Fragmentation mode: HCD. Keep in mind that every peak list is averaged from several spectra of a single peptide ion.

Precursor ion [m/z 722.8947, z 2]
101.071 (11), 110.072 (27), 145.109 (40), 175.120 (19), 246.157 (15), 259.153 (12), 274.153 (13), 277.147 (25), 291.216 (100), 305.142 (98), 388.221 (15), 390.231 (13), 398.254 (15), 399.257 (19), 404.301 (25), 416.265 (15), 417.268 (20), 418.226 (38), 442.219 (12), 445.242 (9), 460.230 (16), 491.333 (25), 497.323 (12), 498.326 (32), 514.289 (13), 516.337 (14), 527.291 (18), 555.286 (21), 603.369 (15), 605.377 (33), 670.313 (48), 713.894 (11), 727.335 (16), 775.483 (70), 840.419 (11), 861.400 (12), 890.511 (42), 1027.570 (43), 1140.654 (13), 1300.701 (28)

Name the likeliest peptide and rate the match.
1) [iTRAQ4plex]-C[Carbamidomethyl]IHDGINSIK[iTRAQ4plex]	99%

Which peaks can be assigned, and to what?
291.216 y1, 404.301 y2, 491.333 y3, 605.377 y4, 775.483 y6, 890.511 y7, 1027.570 y8, 514.289 y8²⁺, 1140.654 y9, 305.142 b1, 418.226 b2, 555.286 b3, 670.313 b4, 727.335 b5, 840.419 b6, 277.147 a1, 390.231 a2, 527.291 a3, 713.894 parent-H2O²⁺, 110.072 imm(H), 145.109 cleaved tag

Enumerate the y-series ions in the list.
y1, y2, y3, y4, y6, y7, y8 and y9.

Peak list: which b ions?
b1, b2, b3, b4, b5 and b6.

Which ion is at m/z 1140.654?
Ion y9 is the peak at m/z 1140.654: the last 9 residues (IHDGINSIK), charge 1+.